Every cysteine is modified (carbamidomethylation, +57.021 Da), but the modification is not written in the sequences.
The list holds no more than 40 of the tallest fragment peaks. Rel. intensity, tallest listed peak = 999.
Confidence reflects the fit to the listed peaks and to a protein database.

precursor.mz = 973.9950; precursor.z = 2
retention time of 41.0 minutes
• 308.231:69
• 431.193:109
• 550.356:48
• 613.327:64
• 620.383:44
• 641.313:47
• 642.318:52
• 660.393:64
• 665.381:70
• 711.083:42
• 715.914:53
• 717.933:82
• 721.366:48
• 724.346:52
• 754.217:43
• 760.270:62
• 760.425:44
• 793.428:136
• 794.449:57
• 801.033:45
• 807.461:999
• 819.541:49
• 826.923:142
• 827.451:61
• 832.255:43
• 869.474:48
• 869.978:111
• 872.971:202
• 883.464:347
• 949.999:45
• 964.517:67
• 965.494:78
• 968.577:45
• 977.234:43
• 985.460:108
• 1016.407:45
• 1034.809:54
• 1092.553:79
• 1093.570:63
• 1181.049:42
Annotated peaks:
807.46 y14++
883.46 b16++
872.97 y15++
826.92 b15++
793.43 y6
1092.55 y9
965.49 precursor-NH3++
665.38 y5
1093.57 y9 isotope
724.35 b7-H2O
550.36 y4
641.31 b6
Assignment: SDMPPLTLEGIQDRVLY (99%)
Mass error: -3.3 ppm
Backbone bonds with an ion: 9 of 16
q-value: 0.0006
Organism: Homo sapiens
Precursor neutral mass: 1945.975 Da
Order not shown by the fragments: S1-D2, P4-L6, T7-L8, E9-I11, R14-V15

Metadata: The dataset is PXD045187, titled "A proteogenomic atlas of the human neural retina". The sample was obtained from Homo sapiens. Sample details: material: neural retina; clinical group: healthy (no visual impairment). Enzyme used for proteolysis: chymotrypsin. Note that the instrument was timsTOF Pro 2.